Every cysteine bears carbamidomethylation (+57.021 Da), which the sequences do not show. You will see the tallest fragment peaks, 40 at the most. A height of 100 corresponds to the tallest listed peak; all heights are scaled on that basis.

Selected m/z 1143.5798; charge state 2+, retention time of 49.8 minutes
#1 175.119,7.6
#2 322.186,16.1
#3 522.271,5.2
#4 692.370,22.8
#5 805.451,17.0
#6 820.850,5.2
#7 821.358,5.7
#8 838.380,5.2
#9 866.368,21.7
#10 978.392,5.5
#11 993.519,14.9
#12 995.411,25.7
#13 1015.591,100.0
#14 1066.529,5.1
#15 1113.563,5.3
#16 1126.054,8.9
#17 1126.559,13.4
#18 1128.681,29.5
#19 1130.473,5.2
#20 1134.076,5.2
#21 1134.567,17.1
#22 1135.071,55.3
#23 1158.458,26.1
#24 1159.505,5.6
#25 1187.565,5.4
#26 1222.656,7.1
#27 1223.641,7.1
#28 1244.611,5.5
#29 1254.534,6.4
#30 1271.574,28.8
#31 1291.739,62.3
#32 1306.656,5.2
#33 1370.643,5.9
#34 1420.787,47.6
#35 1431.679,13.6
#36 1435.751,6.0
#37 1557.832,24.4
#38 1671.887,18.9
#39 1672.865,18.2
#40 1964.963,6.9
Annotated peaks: 175.119 = y1, 322.186 = y2, 522.271 = y4, 692.370 = y6, 805.451 = y7, 838.380 = a8, 866.368 = b8, 978.392 = b9-17, 993.519 = y17(2+), 995.411 = b9, 1015.591 = y9, 1128.681 = y10, 1134.567 = parent-18(2+), 1135.071 = parent-17(2+), 1158.458 = b10, 1254.534 = b11-17, 1271.574 = b11, 1291.739 = y11, 1420.787 = y12, 1557.832 = y13, 1671.887 = y14, 1964.963 = b18
Peptide call: ANDNSLNHEYLPILGLAEFR (very high, 99%)
Formula: C102H156N28O32
Calculated mass: 2285.1440 Da
Intensity explained: 81%
Cleavages seen: 12 of 19
Source protein: Aspartate aminotransferase, cytoplasmic (GOT1, P17174)
Neutral mass: 2285.145 Da
Residues the ladder does not order: A1-D3, N4-L6, P12-I13, G15-L16, A17-E18

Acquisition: The sample comes from Homo sapiens. Recorded for this sample: run type: fraction series; strain: Hep3B; material: cells; health: hepatocellular carcinoma; method: Q Exactive, data-dependent LC-MS/MS; fraction: fraction 12. Spectra were acquired by HCD fragmentation.